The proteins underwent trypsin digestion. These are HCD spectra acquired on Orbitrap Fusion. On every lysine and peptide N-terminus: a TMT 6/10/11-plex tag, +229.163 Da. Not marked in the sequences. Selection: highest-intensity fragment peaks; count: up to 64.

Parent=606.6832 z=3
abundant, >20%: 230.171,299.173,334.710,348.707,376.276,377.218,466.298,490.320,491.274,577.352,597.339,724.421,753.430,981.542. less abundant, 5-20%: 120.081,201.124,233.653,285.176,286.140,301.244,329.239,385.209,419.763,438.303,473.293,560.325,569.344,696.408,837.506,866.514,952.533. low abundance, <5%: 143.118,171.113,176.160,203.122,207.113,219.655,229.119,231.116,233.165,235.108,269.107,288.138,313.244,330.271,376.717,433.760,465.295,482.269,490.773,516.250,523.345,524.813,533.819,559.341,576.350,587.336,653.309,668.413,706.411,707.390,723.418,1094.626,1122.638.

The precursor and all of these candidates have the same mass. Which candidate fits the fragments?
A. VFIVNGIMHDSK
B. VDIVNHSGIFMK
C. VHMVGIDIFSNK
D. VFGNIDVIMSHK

Selected: C, VHMVGIDIFSNK. b and y ions matched in the spectrum: 2 for A, 2 for B, 21 for C and 2 for D.

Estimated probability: 0.99
Fragment matches: imm. F at 120.081 | int GI-CO at 143.118 | int GI at 171.113 | int ID-CO at 201.124 | int MV-CO at 203.122 | int FS-CO at 207.113 | int ID at 229.119 | whole tag at 230.171 | int MV at 231.116 | b2^2 at 233.653 | int FS at 235.108 | int HM at 269.107 | int GID at 286.140 | int MVG at 288.138 | b3^2 at 299.173 | a1 at 301.244 | b1 at 329.239 | b4^2 at 348.707 | y1 at 376.276 | b5^2 at 377.218 | int VGID at 385.209 | b6^2 at 433.760 | a2 at 438.303 | b2 at 466.298 | y2-NH3 at 473.293 | b7-H2O^2 at 482.269 | y2 at 490.320 | b7^2 at 491.274 | y3-H2O at 559.341 | y3-NH3 at 560.325 | a3 at 569.344 | y3 at 577.352 | b3 at 597.339 | a4 at 668.413 | b4 at 696.408 | y4-H2O at 706.411 | y4-NH3 at 707.390 | y4 at 724.421 | b5 at 753.430 | y5 at 837.506 | b6 at 866.514 | y6 at 952.533 | b7 at 981.542 | b8 at 1094.626 | y8 at 1122.638